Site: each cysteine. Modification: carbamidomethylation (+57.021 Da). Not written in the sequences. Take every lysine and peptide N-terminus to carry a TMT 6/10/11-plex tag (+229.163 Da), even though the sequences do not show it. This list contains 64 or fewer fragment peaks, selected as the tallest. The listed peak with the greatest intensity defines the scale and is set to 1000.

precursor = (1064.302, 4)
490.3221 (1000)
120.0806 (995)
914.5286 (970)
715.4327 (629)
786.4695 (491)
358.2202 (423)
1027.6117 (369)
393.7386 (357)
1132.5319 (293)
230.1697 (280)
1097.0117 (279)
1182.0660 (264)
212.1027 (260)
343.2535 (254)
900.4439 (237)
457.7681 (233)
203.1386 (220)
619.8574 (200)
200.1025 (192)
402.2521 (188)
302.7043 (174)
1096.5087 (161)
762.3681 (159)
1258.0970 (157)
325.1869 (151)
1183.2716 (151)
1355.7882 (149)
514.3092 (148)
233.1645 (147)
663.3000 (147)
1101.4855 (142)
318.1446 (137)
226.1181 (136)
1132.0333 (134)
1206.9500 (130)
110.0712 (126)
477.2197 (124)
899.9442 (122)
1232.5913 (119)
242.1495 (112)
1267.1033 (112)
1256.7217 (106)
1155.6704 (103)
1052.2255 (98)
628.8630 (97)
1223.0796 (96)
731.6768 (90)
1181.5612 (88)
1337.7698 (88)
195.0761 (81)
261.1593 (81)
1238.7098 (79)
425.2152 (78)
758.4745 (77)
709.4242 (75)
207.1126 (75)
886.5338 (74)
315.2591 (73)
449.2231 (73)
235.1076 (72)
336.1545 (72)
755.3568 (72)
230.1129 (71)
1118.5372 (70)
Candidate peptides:
1) LFPQAQIQTVPNAGHWVHSDKPQDFMDAVTSFLA, 90%
Modifications: only the fixed ones
Theoretical neutral mass: 4253.1774 Da
Bond coverage: 10 of 33
What each peak is: imm. H 110.0712; imm. F 120.0806; internal QA 200.1025; y(2) 203.1386; internal SF-28 207.1126; internal PN 212.1027; internal PQ 226.1181; internal QT 230.1129; whole tag 230.1697; internal FL-28 233.1645; internal SF 235.1076; internal QI 242.1495; internal FL 261.1593; a(1) 315.2591; internal TSF-18 318.1446; internal TSF 336.1545; b(1) 343.2535; internal PQAQ 425.2152; internal PNAGH 477.2197; b(2) 490.3221; internal PNAGHW 663.3000; b(4) 715.4327; a(5) 758.4745; b(5) 786.4695; a(6) 886.5338; b(6) 914.5286; b(7) 1027.6117; b(8) 1155.6704; b(9)-18 1238.7098; b(9) 1256.7217; b(10)-18 1337.7698; b(10) 1355.7882

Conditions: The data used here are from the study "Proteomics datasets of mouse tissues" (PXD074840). The sample is from Mus musculus. Sample conditions: strain: C57BL/6N; sex: male and female mixed in TMT set. Proteins were proteolysed with trypsin. Acquisition: HCD on Orbitrap Exploris 240.